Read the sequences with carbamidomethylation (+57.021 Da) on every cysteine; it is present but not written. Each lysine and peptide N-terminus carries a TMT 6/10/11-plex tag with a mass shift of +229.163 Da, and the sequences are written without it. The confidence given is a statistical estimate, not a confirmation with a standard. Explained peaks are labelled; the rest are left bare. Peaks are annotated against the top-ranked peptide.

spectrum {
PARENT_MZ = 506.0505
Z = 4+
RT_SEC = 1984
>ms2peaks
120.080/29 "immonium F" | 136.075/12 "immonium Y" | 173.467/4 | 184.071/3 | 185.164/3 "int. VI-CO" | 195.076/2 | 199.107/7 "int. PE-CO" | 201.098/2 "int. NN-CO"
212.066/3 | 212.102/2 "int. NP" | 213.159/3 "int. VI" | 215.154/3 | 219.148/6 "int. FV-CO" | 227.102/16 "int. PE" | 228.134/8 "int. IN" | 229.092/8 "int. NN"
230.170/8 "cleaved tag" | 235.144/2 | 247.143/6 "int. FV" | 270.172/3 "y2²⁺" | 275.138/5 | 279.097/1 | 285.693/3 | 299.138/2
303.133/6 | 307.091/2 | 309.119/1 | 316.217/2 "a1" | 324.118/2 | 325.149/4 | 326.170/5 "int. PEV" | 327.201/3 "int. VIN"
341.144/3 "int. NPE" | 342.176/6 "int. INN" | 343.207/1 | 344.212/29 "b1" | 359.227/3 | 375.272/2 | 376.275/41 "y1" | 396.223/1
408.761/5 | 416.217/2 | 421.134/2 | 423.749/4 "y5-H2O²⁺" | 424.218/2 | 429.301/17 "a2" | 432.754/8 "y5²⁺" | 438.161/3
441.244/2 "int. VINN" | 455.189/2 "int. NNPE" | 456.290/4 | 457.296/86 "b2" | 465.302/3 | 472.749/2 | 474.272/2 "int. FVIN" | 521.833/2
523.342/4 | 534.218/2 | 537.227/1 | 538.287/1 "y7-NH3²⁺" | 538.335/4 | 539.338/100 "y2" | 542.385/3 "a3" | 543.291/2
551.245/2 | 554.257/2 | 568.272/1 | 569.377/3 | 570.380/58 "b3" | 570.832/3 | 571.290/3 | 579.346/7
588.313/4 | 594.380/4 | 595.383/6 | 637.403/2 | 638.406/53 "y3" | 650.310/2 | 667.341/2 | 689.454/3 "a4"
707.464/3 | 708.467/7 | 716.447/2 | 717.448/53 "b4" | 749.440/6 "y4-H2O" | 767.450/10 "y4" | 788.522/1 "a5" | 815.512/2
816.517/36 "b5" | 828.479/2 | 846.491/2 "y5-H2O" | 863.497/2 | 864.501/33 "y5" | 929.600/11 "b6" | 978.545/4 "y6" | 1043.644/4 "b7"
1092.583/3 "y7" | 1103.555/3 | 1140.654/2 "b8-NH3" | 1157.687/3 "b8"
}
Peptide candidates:
- NILFVINNPEVYK (confidence 0.99)
PTMs: only the fixed ones; Explained intensity: 83%; From protein: Nascent polypeptide-associated complex subunit alpha (CTHT_0014480, G0S1Q9); Precursor neutral mass: 2020.173 Da; Stretches of unproven order: none

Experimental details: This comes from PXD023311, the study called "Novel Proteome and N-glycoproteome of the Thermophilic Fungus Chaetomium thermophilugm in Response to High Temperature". Sample from Thermochaetoides thermophila. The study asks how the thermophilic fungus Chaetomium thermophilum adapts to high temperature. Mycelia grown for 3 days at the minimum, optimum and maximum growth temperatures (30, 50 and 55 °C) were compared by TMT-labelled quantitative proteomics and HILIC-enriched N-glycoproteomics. Sample details: strain: CGMCC 3.17990; material: mycelium; medium: CCM medium; time: 3 days growth; temperature: 30, 50 and 55 °C mixed in one TMT set; fraction: 5. Digestion was done with trypsin. Mass spectrometer: Q Exactive Plus. Fragmentation method: HCD.